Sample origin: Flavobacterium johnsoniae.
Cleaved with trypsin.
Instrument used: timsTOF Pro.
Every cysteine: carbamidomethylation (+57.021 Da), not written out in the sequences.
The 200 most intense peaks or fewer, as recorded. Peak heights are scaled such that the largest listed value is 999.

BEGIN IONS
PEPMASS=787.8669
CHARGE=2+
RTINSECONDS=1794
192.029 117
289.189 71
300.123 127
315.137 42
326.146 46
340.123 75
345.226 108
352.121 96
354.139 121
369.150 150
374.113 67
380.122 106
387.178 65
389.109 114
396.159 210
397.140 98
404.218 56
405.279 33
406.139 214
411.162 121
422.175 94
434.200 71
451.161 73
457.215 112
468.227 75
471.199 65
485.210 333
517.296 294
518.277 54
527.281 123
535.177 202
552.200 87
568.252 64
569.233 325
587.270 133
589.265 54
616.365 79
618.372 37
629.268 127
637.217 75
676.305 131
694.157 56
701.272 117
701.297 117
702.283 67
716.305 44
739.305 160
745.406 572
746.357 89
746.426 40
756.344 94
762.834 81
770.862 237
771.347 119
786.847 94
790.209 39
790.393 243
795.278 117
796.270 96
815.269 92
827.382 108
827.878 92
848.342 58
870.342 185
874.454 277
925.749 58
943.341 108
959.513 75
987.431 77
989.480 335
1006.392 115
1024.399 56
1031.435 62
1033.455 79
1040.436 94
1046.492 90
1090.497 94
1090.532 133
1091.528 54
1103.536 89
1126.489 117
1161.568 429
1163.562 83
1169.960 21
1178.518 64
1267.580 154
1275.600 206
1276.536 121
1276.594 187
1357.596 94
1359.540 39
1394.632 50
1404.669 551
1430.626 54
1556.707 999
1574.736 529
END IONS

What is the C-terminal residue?
That is lysine (K).

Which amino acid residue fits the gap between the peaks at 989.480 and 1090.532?
With a residue mass of 101.048, threonine (T) matches the gap of 101.052.

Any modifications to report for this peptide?
No, none to report.

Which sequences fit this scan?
{"GNQNATDEEVIDAAK": "almost certain"}

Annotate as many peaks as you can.
289.189,y(3)
404.218,y(4)
517.296,y(5)
616.365,y(6)
745.406,y(7)
874.454,y(8)
989.480,y(9)
1090.532,y(10)
1161.568,y(11)
1275.600,y(12)
485.210,b(5)
701.297,b(7)
1357.596,b(13)
396.159,b(4)-H2O
397.140,b(4)-NH3
568.252,b(6)-H2O
569.233,b(6)-NH3
1040.436,b(10)-H2O
457.215,a(5)
1574.736,prec
1091.528,y(10)+i
1276.594,y(12)+i

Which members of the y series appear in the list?
y3, y4, y5, y6, y7, y8, y9, y10, y11 and y12.

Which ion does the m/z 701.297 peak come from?
The ion observed at m/z 701.297 is b(7). It represents the first 7 residues (GNQNATD), charge 1+.

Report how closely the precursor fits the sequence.
Calculated m/z: 787.8683; error: -1.7 ppm.

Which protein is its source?
ABC transporter (BKM63_12065, A0A1J7BRP2), residues 447 to 461.